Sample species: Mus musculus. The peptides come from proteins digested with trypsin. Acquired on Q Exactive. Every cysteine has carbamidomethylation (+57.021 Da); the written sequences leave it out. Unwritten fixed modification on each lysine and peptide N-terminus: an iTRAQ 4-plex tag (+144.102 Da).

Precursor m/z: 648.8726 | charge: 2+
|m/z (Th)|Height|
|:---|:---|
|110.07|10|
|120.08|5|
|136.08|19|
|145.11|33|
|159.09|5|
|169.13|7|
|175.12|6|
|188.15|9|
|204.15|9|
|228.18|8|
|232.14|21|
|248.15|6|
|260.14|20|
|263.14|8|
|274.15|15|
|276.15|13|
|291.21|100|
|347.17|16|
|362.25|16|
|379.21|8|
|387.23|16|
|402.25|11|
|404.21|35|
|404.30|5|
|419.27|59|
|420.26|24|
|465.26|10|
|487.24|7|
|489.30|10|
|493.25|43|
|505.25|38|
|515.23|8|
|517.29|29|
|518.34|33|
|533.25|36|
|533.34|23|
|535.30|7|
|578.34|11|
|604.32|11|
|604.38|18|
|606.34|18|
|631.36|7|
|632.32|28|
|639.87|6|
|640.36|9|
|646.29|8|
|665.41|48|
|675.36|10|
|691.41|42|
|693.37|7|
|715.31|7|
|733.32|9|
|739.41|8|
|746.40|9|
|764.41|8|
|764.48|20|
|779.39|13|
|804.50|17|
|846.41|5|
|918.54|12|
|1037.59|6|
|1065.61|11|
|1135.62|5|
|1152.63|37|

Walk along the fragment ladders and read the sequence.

Precursor: m/z 648.8726; charge: 2+; neutral mass: 1295.731 Da.

y ladder from the C-terminus, baseline water + proton = 19.018:
y1 291.21: +272.19 = K(+144.10)
y2 420.26: +129.05 = E
y3 533.34: +113.08 = L/I
y4 604.38: +71.04 = A
y5 691.41: +87.03 = S
y6 804.50: +113.09 = L/I
y7 918.54: +114.04 = N
y8 1065.61: +147.07 = F
What remains between the final y ion and the whole peptide (MH+)? 231.13 = S with the terminal +144.10

b series, N-terminal end first, starting from the mass of a proton (1.007):
b1 232.14: +231.13 = S with the terminal +144.10
b2 379.21: +147.07 = F
b3 493.25: +114.04 = N
b4 606.34: +113.09 = L/I
b5 693.37: +87.03 = S
b6 764.41: +71.04 = A
Gap from the last b ion to MH+ - H2O: 514.32 = an open gap

Spectrum assigned to SFNLSALEK (calc. 1295.733 Da). Telling L from I takes more than these masses.

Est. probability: 0.99
Fragment assignments:
- F immonium, 120.08
- tag ion, 145.11
- a1+, 204.15
- b1+, 232.14
- y1+, 291.21
- b2+, 379.21
- y2-H2O+, 402.25
- y2+, 420.26
- a3+, 465.26
- b3+, 493.25
- y3+, 533.34
- a4+, 578.34
- y4+, 604.38
- b4+, 606.34
- p-H2O++, 639.87
- p-NH3++, 640.36
- b5-H2O+, 675.36
- y5+, 691.41
- b5+, 693.37
- b6-H2O+, 746.40
- b6+, 764.41
- y6+, 804.50
- y7+, 918.54
- y8+, 1065.61